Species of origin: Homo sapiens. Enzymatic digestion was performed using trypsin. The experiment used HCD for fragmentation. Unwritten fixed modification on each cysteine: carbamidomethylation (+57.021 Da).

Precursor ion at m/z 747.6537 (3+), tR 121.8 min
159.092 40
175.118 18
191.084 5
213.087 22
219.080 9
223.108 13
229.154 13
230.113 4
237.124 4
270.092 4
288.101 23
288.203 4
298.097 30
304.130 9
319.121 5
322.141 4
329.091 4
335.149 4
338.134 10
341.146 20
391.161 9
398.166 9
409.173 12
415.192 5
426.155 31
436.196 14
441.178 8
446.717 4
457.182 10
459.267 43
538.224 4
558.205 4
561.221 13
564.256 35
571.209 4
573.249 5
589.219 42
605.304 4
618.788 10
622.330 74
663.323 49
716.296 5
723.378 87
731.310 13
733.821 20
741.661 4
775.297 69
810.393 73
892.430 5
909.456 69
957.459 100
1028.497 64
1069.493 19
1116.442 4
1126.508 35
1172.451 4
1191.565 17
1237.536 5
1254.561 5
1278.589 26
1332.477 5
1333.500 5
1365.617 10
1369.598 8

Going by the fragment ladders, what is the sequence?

The uncharged mass of the precursor at m/z 747.6537 (3+) is 2239.939 Da.

y-ion series, C-terminus onward, starting at 19.018 (water plus a proton):
y1 175.118: +156.100 = R
y2 288.203: +113.085 = L/I
y4 459.267: +171.064 = a gap (could be G + N, in either order)
y5 622.330: +163.063 = Y
y6 723.378: +101.048 = T
y7 909.456: +186.078 = W
y8 1069.493: +160.037 = C(+57.02)
y9 1126.508: +57.015 = G
y10 1254.561: +128.053 = Q
y11 1369.598: +115.037 = D
The whole peptide (MH+) lies 871.35 above the last y ion, matching a gap that this step does not resolve

In the b series, reading runs from the N-terminus and begins at a proton (1.007):
b2 298.097: +297.090 = a gap (could be C(+57.02) + H, in either order)
b3 426.155: +128.058 = Q
b4 589.219: +163.064 = Y
b5 775.297: +186.078 = W
b(n) 1172.451: +397.154 = a gap that this step does not resolve
b(n) 1332.477: +160.026 = C(+57.02)

Between the cleavages of b 775.297 and y 1369.598, by the precursor mass: 97.06 = P

Partial sequence: (297.090 Da)QYWPDQGCWTY(171.064 Da)LR. L is written for L/I.

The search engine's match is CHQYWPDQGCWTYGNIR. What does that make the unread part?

- C[Carbamidomethyl]H: calculated 297.090, observed 297.090
- GN: calculated 171.064, observed 171.064
The peptide's calculated mass is 2239.932 Da.

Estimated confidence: 0.99
Labelled peaks: 175.118 [y1] | 288.203 [y2] | 459.267 [y4] | 622.330 [y5] | 723.378 [y6] | 909.456 [y7] | 1069.493 [y8] | 1126.508 [y9] | 1254.561 [y10] | 1369.598 [y11] | 733.821 [y12++] | 298.097 [b2] | 426.155 [b3] | 589.219 [b4] | 775.297 [b5] | 1172.451 [b9] | 1332.477 [b10] | 605.304 [y5-NH3] | 892.430 [y7-NH3] | 446.717 [y7-NH3++] | 1237.536 [y10-NH3] | 618.788 [y10-H2O++] | 571.209 [b4-H2O] | 561.221 [a4] | 213.087 [internal PD] | 304.130 [internal TYG-H2O] | 322.141 [internal TYG] | 341.146 [internal PDQ] | 398.166 [internal PDQG] | 159.092 [W immonium]